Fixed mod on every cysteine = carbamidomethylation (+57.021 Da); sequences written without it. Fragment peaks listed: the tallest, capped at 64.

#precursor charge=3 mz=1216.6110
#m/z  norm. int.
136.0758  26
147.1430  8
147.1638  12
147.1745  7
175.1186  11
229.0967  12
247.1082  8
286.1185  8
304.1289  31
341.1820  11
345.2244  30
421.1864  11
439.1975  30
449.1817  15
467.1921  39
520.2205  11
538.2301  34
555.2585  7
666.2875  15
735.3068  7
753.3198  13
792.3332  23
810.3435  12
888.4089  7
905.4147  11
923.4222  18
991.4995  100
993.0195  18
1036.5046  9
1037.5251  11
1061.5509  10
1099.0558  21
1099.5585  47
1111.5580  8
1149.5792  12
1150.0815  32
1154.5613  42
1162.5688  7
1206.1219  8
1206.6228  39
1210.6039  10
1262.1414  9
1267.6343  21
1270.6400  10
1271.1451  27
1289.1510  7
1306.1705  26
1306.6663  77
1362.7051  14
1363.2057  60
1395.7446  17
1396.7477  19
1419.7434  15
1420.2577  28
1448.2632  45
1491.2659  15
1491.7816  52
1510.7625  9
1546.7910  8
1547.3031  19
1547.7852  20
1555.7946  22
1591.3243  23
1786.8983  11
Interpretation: not identified

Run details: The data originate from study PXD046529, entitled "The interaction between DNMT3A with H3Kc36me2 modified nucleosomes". In terms of species, the sample is from Homo sapiens. The sample: material: recombinant DNMT3A1 (1-427) in complex with H3Kc36me2 nucleosomes; treatment: EDC/sulfo-NHS cross-linking; extract: gel bands above DNMT3A1 1-427, tryptic digest. The proteins underwent trypsin digestion. Spectrometer: Orbitrap Fusion Lumos.